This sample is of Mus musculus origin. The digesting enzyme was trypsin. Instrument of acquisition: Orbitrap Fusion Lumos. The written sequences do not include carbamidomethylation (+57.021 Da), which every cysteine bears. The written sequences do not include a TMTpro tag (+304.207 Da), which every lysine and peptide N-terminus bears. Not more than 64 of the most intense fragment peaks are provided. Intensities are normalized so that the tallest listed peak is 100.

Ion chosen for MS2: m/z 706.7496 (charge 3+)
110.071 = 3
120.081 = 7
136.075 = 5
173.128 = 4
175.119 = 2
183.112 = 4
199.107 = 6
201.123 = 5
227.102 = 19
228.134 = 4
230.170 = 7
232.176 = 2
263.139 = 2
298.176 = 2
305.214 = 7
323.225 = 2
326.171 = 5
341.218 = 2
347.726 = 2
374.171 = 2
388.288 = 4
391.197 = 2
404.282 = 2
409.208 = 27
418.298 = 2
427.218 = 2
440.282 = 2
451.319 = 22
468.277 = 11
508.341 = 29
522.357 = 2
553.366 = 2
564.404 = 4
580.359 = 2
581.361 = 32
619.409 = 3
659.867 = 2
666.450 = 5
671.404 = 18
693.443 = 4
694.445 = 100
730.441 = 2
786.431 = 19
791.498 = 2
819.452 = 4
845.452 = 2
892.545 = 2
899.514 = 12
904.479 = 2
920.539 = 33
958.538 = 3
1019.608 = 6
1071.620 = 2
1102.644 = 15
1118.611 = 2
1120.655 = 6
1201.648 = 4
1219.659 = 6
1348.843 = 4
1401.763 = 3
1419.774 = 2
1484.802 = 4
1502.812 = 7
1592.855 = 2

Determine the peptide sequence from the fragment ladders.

Precursor (3+) at m/z 706.7496: neutral mass 2117.227 Da.

y ladder, starting at 19.018 for water plus a proton, read from the C-terminus:
y1 451.319: +432.301 = K(+304.21)
y2 508.341: +57.022 = G
y3 671.404: +163.063 = Y
y4 786.431: +115.027 = D
y5 899.514: +113.083 = L/I
The gap from the last y ion to the whole peptide (MH+) is 1218.72, which corresponds to a gap (residues unknown)

b-ion series, N-terminus onward, starting at 1.007 (a proton):
b1 468.277: +467.270 = Y with the terminal +304.21
b2 581.361: +113.084 = L/I
b3 694.445: +113.084 = L/I
b4 791.498: +97.053 = P
b5 920.539: +129.041 = E
b6 1019.608: +99.069 = V
b7 1120.655: +101.047 = T

Joining the ladders at b 1120.655 and y 899.514: 99.07 = V

This spectrum was matched to YLLPEVTVLDYGK, which has a computed mass of 2117.227 Da. Note that the steps do not separate L from I.

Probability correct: 99%
Peak annotations:
m/z 451.319: y1
m/z 508.341: y2
m/z 671.404: y3
m/z 786.431: y4
m/z 899.514: y5
m/z 468.277: b1
m/z 581.361: b2
m/z 694.445: b3
m/z 791.498: b4
m/z 920.539: b5
m/z 1019.608: b6
m/z 1120.655: b7
m/z 1102.644: b7-18
m/z 440.282: a1
m/z 553.366: a2
m/z 666.450: a3
m/z 892.545: a5
m/z 173.128: int(VT-28)
m/z 183.112: int(VT-18)
m/z 199.107: int(PE-28)
m/z 201.123: int(VT)
m/z 227.102: int(PE)
m/z 326.171: int(PEV)
m/z 427.218: int(PEVT)
m/z 136.075: Imm-Y
m/z 305.214: tag ion